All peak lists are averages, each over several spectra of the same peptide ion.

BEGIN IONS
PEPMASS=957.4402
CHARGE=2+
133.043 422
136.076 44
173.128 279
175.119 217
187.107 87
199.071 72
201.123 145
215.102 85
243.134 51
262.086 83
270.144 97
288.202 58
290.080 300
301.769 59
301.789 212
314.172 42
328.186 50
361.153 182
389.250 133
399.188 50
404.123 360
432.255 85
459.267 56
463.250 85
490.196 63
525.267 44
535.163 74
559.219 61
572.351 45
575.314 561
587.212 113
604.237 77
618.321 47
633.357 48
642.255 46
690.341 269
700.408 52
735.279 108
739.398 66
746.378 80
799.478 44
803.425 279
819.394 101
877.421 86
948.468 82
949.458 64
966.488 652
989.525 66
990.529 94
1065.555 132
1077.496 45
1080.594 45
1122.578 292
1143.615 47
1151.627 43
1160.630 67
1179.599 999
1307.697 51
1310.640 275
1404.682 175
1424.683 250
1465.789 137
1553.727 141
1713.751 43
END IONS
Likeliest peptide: SLC[+57.0215]ENMGGVYLDGETLR, 99%
PTMs: carbamidomethylation on C3; Molecular formula: C79H128N22O29S2; Calculated mass: 1912.8659 Da; Explained intensity: 72%; Order taken from the database: S1-L2, G13-E14
Marked peaks:
175.12 y1
288.20 y2
389.25 y3
575.31 y5
690.34 y6
803.43 y7
966.49 y8
1065.56 y9
1122.58 y10
1179.60 y11
1310.64 y12
1424.68 y13
1553.73 y14
1713.75 y15
201.12 b2
361.15 b3
490.20 b4
604.24 b5
735.28 b6
949.46 y8-NH3
587.21 b5-NH3
173.13 a2
262.09 int(C[+57.0215]E-CO)
290.08 int(C[+57.0215]E)
404.12 int(C[+57.0215]EN)
535.16 int(C[+57.0215]ENM)
133.04 Imm-C(cam)
136.08 Imm-Y

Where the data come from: The biological material was derived from Escherichia coli. Method used for fragmentation: HCD.